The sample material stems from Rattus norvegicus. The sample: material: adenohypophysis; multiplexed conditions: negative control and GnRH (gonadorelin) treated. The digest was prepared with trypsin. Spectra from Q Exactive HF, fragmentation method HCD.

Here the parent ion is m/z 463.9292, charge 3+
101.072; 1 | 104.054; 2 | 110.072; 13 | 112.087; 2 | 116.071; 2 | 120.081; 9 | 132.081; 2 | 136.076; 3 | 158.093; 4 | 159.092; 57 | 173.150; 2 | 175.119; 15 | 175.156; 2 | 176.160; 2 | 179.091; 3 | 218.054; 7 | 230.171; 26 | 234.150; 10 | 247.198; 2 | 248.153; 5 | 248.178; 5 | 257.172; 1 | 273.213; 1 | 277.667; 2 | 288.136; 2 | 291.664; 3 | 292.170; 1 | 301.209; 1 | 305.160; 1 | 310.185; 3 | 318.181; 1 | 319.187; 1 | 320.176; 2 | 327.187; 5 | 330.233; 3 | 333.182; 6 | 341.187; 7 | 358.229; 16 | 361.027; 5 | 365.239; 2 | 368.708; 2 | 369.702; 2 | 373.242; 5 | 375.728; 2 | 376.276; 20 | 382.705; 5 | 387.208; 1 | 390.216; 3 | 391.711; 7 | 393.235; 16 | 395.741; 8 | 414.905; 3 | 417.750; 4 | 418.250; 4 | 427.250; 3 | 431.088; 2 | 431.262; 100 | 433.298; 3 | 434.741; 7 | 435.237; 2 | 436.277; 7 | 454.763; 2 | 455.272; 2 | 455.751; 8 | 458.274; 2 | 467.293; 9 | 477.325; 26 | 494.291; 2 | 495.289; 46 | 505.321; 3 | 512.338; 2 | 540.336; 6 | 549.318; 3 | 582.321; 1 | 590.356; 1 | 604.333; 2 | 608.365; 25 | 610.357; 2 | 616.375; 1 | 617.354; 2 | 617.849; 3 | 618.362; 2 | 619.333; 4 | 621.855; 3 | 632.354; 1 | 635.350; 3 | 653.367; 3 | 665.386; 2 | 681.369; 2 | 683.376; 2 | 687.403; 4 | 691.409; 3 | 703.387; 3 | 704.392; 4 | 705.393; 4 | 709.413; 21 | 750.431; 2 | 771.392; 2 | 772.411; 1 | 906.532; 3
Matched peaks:
376.276 y1
477.325 y2
608.365 y3
709.413 y4
358.229 b1
495.289 b2
681.369 b3
341.187 b3++
391.711 b4++
590.356 y3-H2O
691.409 y4-H2O
382.705 b4-H2O++
330.233 a1
467.293 a2
653.367 a3
288.136 int(WT)
101.072 imm Q
104.054 imm M
110.072 imm H
159.092 imm W
230.171 tag ion
Peptide candidates:
  (+229.16)-QHWTMTK(+229.16) 0.99
Mods: a TMT 6/10/11-plex tag on the N-terminus and a TMT 6/10/11-plex tag on K7
Formula: C57[13C]8H102N14[15N]2O15S
Calculated mass: 1388.7640 Da
Mass error: +1.2 ppm
Bonds covered: 6 of 6
Order not fixed by the main ion series: none